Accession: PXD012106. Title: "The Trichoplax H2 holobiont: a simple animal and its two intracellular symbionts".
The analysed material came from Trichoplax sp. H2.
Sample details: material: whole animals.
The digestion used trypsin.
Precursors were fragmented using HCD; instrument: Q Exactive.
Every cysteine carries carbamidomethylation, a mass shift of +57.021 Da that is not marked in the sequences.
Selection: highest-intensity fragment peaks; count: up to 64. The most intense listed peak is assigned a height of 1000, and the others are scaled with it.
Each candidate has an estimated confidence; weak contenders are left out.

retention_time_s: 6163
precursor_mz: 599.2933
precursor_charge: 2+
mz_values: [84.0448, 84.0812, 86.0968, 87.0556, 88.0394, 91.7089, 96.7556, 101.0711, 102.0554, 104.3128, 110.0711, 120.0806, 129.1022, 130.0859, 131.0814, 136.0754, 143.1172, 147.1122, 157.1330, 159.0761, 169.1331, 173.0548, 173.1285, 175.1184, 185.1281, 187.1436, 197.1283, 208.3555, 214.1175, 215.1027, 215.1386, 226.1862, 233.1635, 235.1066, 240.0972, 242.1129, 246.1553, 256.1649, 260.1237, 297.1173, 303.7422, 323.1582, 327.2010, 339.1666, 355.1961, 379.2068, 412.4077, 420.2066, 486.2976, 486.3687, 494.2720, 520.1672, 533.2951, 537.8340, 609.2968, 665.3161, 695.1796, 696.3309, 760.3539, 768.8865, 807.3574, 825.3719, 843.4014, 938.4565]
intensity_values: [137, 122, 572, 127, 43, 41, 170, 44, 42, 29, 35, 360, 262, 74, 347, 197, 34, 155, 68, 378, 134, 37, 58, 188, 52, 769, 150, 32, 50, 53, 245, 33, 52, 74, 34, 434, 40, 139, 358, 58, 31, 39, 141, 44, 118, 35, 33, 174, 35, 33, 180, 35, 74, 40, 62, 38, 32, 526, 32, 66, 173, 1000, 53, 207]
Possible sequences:
1. SATIESDTFAR - 99%
Calculated monoisotopic mass: 1196.5673 Da; Mass error: +3.9 ppm; Matched intensity: 67%; From protein: Choline/carnitine acyltransferase domain-containing protein (TRIADDRAFT_20587, B3RP88); Order not fixed by the main ion series: S1-A2, T8-F9
Ion assignments: 84.0448 (E-18 immonium); 86.0968 (L/I immonium); 88.0394 (D immonium); 102.0554 (E immonium); 120.0806 (F immonium); 131.0814 (a2); 159.0761 (b2); 175.1184 (y1); 187.1436 (internal-TI-28); 197.1283 (internal-TI-18); 215.1386 (internal-TI); 242.1129 (b3-18); 246.1553 (y2); 260.1237 (b3); 355.1961 (b4-18); 494.2720 (y4); 609.2968 (y5); 696.3309 (y6); 807.3574 (y7-18); 825.3719 (y7); 938.4565 (y8)